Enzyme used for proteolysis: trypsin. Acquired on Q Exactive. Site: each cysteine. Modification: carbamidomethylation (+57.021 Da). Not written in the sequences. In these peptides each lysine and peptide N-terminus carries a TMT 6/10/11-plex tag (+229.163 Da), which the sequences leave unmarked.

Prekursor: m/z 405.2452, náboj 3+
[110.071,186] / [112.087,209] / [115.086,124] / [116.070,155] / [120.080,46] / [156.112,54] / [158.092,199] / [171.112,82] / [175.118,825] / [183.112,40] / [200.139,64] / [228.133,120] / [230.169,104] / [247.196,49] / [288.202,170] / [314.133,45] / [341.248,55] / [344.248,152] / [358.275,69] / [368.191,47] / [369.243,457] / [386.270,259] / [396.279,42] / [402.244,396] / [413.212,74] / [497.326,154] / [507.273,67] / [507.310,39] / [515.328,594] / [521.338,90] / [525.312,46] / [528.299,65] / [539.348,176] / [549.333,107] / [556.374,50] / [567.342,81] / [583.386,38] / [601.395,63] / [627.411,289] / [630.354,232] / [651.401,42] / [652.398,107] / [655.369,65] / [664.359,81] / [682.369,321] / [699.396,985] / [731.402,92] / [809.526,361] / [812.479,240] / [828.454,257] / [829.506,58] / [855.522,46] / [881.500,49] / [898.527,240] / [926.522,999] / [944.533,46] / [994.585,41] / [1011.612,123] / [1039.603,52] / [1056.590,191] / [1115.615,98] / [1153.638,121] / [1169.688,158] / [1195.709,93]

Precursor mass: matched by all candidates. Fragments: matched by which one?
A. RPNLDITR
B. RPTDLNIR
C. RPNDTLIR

Answer: B
Compare the matched b and y ions: 5 for A, 12 for B and 7 for C.

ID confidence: 0.99
Peak labels: 112.087 (imm(R-NH3)), 158.092 (y1-NH3), 175.118 (y1), 200.139 (LN-CO internal), 228.133 (LN internal), 230.169 (tag ion), 288.202 (y2), 314.133 (PTD internal), 358.275 (a1), 386.270 (b1), 402.244 (y3), 515.328 (y4), 556.374 (a3), 567.342 (b3-NH3), 630.354 (y5), 682.369 (b4-NH3), 699.396 (b4), 731.402 (y6), 812.479 (b5), 828.454 (y7), 898.527 (a6), 926.522 (b6), 1011.612 (a7), 1039.603 (b7)